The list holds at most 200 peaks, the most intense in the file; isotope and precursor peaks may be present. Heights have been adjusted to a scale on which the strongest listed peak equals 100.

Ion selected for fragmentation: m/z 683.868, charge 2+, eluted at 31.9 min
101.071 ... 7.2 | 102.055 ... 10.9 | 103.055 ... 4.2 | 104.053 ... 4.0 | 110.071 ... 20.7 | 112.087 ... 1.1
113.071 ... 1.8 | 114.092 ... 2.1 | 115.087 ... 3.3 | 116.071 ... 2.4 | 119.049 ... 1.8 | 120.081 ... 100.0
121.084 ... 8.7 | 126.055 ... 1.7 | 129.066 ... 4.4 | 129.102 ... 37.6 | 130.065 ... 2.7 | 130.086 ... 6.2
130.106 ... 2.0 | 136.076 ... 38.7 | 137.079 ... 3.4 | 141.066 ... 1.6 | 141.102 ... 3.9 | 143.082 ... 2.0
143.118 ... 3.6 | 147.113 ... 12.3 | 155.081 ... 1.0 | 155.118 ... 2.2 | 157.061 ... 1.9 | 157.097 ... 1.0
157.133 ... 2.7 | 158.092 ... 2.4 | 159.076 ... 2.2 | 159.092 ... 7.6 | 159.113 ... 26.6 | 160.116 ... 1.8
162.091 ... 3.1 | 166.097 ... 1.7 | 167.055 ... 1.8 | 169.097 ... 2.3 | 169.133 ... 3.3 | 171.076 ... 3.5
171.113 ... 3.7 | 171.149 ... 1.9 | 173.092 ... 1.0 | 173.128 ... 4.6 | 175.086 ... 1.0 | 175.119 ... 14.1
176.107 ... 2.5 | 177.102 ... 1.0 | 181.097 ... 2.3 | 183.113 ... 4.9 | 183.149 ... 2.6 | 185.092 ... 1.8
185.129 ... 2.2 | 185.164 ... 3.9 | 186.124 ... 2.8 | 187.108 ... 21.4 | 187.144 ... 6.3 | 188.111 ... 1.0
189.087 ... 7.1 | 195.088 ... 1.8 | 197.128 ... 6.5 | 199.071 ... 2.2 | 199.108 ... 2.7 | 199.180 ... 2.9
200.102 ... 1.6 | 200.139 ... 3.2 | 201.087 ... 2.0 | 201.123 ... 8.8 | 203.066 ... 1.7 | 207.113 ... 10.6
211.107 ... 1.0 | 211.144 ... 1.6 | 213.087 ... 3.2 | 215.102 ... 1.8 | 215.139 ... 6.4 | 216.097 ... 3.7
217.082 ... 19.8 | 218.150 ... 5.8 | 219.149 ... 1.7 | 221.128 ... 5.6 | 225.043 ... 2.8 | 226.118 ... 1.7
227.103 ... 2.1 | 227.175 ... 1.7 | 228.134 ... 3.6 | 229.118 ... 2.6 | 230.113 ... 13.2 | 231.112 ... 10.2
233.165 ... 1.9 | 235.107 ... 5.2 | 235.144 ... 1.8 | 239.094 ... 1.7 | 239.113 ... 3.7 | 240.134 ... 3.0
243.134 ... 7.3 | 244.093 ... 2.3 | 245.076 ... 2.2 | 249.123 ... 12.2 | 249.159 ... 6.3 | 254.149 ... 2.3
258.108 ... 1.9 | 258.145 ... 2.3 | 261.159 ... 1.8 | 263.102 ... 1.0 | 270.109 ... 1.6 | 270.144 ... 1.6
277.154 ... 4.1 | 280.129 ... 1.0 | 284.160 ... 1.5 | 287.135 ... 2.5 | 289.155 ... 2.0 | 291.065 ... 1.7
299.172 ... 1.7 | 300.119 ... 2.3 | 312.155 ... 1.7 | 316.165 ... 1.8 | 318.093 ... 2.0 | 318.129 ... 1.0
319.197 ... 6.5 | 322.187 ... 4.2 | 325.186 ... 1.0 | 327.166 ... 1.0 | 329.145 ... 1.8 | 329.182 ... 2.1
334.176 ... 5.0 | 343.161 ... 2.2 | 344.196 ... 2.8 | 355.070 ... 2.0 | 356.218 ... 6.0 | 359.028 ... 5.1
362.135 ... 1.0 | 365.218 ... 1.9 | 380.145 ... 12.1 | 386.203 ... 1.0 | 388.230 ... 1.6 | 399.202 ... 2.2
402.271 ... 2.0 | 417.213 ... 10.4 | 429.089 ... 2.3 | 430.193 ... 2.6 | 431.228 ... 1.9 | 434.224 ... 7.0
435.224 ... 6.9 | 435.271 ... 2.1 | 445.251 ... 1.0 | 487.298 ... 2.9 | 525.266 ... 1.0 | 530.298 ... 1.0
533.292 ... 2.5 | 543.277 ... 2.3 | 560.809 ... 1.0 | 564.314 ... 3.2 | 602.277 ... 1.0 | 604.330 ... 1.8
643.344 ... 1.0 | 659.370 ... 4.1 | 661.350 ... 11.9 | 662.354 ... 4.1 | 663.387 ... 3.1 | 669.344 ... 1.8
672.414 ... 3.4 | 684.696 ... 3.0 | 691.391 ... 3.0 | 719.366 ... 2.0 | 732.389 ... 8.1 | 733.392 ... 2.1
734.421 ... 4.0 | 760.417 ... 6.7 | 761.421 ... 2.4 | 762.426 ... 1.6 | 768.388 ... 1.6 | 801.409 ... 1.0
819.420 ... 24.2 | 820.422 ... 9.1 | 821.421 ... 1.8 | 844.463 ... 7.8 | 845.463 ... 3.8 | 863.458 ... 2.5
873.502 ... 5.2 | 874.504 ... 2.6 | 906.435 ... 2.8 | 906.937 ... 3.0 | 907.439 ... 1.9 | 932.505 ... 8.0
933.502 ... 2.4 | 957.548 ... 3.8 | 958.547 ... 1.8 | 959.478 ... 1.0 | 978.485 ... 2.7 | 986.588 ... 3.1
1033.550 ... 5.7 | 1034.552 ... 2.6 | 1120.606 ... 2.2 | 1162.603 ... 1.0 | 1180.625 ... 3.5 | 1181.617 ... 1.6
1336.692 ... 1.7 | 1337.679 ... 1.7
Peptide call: SVFTISAGAVDTAK (prob. 0.99)
Modified residues: none; Formula: C60H99N15O21; Calculated monoisotopic mass: 1365.7140 Da; Intensity explained: 40%; Bond coverage: 12 of 13; Precursor neutral mass: 1365.721 Da; Residues whose order the peaks leave open: S1-V2
Peaks accounted for: immonium F = 120.081, immonium F+i = 121.084, y1-H2O = 129.102, y1-NH3 = 130.086, y1-H2O+i = 130.106, y1 = 147.113, a2 = 159.113, a2+i = 160.116, b2-H2O = 169.097, b2 = 187.108, b2+i = 188.111, int AGA = 200.102, y2-H2O = 200.139, y2-NH3 = 201.123, int SAG = 216.097, y2 = 218.150, int GAV = 228.134, int SAGA = 287.135, int AGAV = 299.172, b3-H2O = 316.165, y3 = 319.197, int ISAG = 329.182, b3 = 334.176, int GAVD = 343.161, b4-H2O = 417.213, y4 = 434.224, b5-H2O = 530.298, y5 = 533.292, y6 = 604.330, y7-H2O = 643.344, y7 = 661.350, y7+i = 662.354, y8 = 732.389, y8+i = 733.392, y9-H2O = 801.409, y9 = 819.420, y9+i = 820.422, y9+2i = 821.421, y10 = 932.505, y10+i = 933.502, y11 = 1033.550, y11+i = 1034.552, y12-H2O = 1162.603, y12 = 1180.625, y12+i = 1181.617
Apparently also in the isolation window: SEYLLTGEAAIAK (2+), giving b2 = 217.082, b3 = 380.145, y4 = 402.271, y7 = 659.370, y8 = 760.417, y9 = 873.502, y10 = 986.588

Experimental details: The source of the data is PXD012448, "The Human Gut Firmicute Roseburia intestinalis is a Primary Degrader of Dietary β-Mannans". Source species: Roseburia intestinalis L1-82. Recorded for this sample: strain: L1-82; genome: PRJNA30005; medium: YCFA with 0.5% glucose; time: mid-exponential phase. Enzyme used for proteolysis: trypsin. The spectra come from Q Exactive, and fragmentation was by HCD.